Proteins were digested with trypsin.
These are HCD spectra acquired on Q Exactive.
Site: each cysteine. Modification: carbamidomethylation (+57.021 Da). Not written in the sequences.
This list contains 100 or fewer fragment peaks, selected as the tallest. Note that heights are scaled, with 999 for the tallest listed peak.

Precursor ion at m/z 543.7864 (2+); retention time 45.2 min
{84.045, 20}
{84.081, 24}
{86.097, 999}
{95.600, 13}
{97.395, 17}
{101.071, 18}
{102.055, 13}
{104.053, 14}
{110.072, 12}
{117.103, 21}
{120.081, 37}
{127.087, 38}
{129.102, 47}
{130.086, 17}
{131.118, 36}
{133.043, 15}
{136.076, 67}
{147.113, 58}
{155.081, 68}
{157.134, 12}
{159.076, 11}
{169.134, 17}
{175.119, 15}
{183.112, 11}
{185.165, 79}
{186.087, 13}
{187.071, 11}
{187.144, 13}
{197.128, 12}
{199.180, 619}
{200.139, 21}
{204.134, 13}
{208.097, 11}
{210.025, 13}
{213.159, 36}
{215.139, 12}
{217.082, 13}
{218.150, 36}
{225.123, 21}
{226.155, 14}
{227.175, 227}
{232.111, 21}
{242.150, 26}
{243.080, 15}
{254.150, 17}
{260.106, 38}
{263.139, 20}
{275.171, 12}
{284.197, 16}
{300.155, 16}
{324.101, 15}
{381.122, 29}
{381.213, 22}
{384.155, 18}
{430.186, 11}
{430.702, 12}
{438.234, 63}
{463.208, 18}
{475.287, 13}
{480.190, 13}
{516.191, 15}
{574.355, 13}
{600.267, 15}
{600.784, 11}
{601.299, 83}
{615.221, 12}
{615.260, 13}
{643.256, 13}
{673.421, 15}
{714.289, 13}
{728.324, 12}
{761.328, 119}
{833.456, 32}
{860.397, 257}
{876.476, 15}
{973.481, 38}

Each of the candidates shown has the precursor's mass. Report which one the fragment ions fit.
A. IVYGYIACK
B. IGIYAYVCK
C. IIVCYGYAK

C, that is, IIVCYGYAK.

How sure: 99%
Fragment annotation: 147.11 y1 +K, 218.15 y2 +A, 381.21 y3 +Y, 438.23 y4 +G, 601.30 y5 +Y, 761.33 y6 +C, 860.40 y7 +V, 430.70 y7^2, 973.48 y8 +I, 227.18 b2 +II, 129.10 y1-H2O, 130.09 y1-NH3, 200.14 y2-H2O, 199.18 a2, 185.17 int. IV-CO, 213.16 int. IV, 232.11 int. VC-CO, 260.11 int. VC, 324.10 int. CY, 381.12 int. CYG, 384.16 int. YGY, 480.19 int. VCYG, 84.08 imm K-NH3, 86.10 imm L/I, 133.04 imm C(cam), 136.08 imm Y